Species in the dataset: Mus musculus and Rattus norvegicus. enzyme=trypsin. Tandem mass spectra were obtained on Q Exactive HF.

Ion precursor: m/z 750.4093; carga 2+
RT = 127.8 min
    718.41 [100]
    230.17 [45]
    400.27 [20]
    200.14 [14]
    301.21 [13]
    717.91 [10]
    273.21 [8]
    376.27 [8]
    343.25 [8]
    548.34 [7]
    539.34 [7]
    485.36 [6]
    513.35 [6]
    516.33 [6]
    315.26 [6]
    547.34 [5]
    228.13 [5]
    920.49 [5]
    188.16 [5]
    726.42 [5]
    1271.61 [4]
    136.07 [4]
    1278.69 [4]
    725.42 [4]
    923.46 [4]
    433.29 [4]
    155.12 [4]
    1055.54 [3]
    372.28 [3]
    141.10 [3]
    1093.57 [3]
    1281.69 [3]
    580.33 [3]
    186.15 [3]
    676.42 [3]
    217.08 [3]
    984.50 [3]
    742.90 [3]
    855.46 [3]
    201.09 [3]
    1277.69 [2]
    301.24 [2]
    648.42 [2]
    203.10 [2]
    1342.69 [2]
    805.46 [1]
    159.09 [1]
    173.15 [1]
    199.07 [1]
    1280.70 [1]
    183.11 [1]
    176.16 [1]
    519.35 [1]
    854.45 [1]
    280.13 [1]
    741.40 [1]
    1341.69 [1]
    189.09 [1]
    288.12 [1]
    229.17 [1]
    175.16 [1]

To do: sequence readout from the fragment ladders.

The precursor ion (m/z 750.4093, charge 2+) has a neutral mass of 1498.804 Da.

The y series goes from the C-terminus, and its starting value is water plus a proton (19.018):
y1 376.27: +357.25 = K(+229.16)
y2 433.29: +57.02 = G
y3 580.33: +147.04 = M(+15.99)
MH+ minus the last y ion: 919.48 = unidentified residues

Starting from a proton (1.007), the b series reads from the N-terminus:
b1 343.25: +342.24 = L/I with the terminal +229.16
b2 400.27: +57.02 = G
b3 513.35: +113.08 = L/I
b4 676.42: +163.07 = Y
b5 805.46: +129.04 = E
b6 920.49: +115.03 = D
Difference between MH+ less water and the last b ion: 561.31 = unidentified residues

Matched peptide: (tmt)-LGIYEDM(ox)GK(tmt). Calculated mass: 1498.811 Da. Note that the steps do not separate L from I.

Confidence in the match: very high
Assigned peaks: 136.07: imm Y, 230.17: intact tag, 315.26: a1, 343.25: b1, 372.28: a2, 376.27: y1, 400.27: b2, 433.29: y2, 485.36: a3, 513.35: b3, 516.33: y3-64, 580.33: y3, 648.42: a4, 676.42: b4, 718.41: precursor-64(2+), 741.40: precursor-18(2+), 805.46: b5, 920.49: b6, 923.46: y6-64, 1093.57: y8-64